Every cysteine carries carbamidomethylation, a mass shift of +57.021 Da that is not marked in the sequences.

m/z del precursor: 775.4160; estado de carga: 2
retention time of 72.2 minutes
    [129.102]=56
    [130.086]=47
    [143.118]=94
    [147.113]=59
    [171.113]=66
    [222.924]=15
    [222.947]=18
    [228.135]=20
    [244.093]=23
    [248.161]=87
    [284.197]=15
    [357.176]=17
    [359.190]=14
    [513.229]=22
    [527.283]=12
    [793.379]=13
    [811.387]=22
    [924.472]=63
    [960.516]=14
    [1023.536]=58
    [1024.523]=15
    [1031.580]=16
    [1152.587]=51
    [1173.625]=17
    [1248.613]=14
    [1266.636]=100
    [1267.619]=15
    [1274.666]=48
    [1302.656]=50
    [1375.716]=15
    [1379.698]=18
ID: GLLNEVLQAVNETK with a sodium ion in place of a proton (+21.982 Da); the site is not settled (prob. 0.90)
From protein: GTP pyrophosphokinase (relA, O54408)
Location: 670-683
Taxon: Bacillus subtilis
Neutral mass: 1548.817 Da
What each peak is:
y1: 147.113
y2: 248.161
y4: 513.229
y7: 811.387
y8: 924.472
y9: 1023.536
y10: 1152.587
y11: 1266.636
y12: 1379.698
b2: 171.113
b3: 284.197
b5: 527.283
b12: 1302.656
y1-H2O: 129.102
y1-NH3: 130.086
y7-H2O: 793.379
y11-H2O: 1248.613
a2: 143.118
a12: 1274.666
LN internal: 228.135
NE internal: 244.093
LNE internal: 357.176

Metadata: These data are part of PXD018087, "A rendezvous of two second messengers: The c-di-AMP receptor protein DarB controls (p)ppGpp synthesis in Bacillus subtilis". Sample source (organism): Bacillus subtilis subsp. subtilis str. 168. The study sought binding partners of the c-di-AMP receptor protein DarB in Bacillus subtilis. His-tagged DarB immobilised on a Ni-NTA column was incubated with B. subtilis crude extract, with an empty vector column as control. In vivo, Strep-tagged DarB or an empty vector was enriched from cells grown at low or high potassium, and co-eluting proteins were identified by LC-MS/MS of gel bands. For digestion, trypsin was used. The technique used to fragment the peptides was HCD.